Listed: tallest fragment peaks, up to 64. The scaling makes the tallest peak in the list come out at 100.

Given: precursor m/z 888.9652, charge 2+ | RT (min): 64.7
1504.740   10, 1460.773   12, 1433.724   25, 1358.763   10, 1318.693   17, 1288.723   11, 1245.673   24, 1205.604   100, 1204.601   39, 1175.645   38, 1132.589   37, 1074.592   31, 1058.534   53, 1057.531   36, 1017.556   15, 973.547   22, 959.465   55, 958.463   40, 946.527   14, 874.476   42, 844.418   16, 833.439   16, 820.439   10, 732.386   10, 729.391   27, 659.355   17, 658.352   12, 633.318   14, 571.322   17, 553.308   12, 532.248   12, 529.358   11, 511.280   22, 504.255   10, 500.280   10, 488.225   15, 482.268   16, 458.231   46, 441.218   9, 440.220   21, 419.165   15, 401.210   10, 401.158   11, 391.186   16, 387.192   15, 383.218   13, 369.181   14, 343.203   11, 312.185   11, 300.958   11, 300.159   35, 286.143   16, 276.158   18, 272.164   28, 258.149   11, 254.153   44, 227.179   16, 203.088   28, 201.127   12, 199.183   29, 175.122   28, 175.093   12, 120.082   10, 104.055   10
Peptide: MGTELLDALTVLEN(+0.98)EK
Match confidence: high
Theoretical neutral mass: 1775.8863 Da | Precursor error: +16.6 ppm | Share of listed intensity explained: 18% | Backbone bonds with an ion: 10 of 15 | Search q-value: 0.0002
Interpreted peaks: imm M 104.06; y(2)-18 258.15; y(2) 276.16; y(3) 391.19; b(4)-18 401.16; b(4) 419.17; y(9)-18^2+ 500.28; a(5) 504.26; b(5) 532.25; y(5) 633.32; y(6) 732.39; y(7) 833.44; y(8) 946.53; y(9) 1017.56; y(10) 1132.59; y(11) 1245.67; y(12) 1358.76

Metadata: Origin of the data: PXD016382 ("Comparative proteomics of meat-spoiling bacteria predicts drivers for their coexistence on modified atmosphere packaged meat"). Experimental condition: material: bacterial cells; medium: meat simulation medium; time: exponential growth phase. The digest was prepared with trypsin. MS/MS on Q Exactive HF-X, fragmentation by HCD.